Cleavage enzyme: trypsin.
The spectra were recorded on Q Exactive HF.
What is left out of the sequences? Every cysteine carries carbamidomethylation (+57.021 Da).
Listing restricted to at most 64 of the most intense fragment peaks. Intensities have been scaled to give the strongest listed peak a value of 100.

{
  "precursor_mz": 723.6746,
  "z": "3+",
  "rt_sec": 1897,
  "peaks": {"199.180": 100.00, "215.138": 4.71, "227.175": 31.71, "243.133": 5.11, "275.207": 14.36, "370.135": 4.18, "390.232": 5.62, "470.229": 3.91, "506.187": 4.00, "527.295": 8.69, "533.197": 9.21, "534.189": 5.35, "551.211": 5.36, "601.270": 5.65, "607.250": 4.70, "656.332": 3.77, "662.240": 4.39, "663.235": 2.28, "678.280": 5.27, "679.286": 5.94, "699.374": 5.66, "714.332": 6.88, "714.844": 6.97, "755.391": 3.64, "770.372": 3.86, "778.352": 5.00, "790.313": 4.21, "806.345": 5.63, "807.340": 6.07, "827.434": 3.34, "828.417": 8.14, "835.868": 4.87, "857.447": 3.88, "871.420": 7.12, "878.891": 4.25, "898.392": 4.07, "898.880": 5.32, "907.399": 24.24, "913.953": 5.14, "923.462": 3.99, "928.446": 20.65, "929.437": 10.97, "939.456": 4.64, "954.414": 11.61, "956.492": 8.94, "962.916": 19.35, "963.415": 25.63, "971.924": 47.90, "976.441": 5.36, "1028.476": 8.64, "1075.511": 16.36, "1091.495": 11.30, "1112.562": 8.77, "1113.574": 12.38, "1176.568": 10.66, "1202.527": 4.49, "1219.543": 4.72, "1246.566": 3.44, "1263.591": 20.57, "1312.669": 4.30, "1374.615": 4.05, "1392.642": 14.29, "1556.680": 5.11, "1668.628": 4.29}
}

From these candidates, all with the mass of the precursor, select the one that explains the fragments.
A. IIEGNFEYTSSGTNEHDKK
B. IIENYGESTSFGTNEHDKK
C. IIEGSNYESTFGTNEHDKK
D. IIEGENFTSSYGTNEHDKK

Selected: C, IIEGSNYESTFGTNEHDKK.

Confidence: 0.99
Interpreted peaks:
199.18: a2
215.14: int(IE-CO)
227.18: b2
243.13: int(IE)
275.21: y2
390.23: y3
527.30: y4
656.33: y5
770.37: y6
778.35: y13²⁺
871.42: y7
878.89: y15²⁺
898.39: y16-H2O²⁺
898.88: y16-NH3²⁺
907.40: y16²⁺
928.45: y8
962.92: y17-H2O²⁺
963.42: y17-NH3²⁺
971.92: y17²⁺
1028.48: y18²⁺
1075.51: y9
1176.57: y10
1246.57: y11-NH3
1263.59: y11
1374.62: y12-H2O
1392.64: y12
Likely also present: LLQNGIQAGGCGEK, charge 2, m/z 722.86; its peaks: y6 607.25, y7 678.28, y8 806.35, y10 976.44